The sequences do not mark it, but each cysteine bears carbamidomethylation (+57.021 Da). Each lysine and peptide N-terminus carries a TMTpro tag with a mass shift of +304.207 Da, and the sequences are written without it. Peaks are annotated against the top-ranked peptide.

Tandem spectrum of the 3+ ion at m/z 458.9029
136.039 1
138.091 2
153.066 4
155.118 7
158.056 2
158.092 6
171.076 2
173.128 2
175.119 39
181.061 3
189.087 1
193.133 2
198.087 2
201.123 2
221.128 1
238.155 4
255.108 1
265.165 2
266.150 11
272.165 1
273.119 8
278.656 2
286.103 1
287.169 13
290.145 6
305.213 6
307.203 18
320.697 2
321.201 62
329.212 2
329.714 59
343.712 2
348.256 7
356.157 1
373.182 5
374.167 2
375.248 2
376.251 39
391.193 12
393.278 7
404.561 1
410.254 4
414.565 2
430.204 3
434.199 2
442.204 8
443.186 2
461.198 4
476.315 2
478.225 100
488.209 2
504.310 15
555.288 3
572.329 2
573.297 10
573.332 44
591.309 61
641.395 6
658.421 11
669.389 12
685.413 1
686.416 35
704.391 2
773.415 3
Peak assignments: {"175.119": "y1 +R", "290.145": "y2 +D", "391.193": "y3 +T", "478.225": "y4 +S", "591.309": "y5 +L", "704.391": "y6 +L", "376.251": "b1 +A", "504.310": "b2 +Q", "158.092": "y1-NH3", "273.119": "y2-NH3", "373.182": "y3-H2O", "374.167": "y3-NH3", "461.198": "y4-NH3", "573.297": "y5-H2O", "773.415": "y7-H3PO4", "573.332": "b3-H3PO4", "686.416": "b4-H3PO4", "348.256": "a1", "476.315": "a2", "171.076": "internal ST-H2O", "173.128": "internal LS-CO", "189.087": "internal ST", "201.123": "internal LS", "305.213": "whole tag"}
Sequences that fit:
1. AQS(ph)LLSTDR 0.99
PTMs: phosphorylation on S3; Theoretical neutral mass: 1373.6877 Da; Error: -0.6 ppm; Share of listed intensity explained: 60%; From protein: 26S proteasome non-ATPase regulatory subunit 11 (PSMD11, O00231); Residues: 12-20; Organism: Homo sapiens

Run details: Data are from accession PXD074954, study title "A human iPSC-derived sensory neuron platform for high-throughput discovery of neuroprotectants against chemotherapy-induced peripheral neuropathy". The specimen is from Homo sapiens. The sample: run type: fraction series; extract: Fe-NTA phosphopeptide enrichment; fraction: 2. Digest: trypsin. Spectra from Orbitrap Ascend, fragmentation method HCD.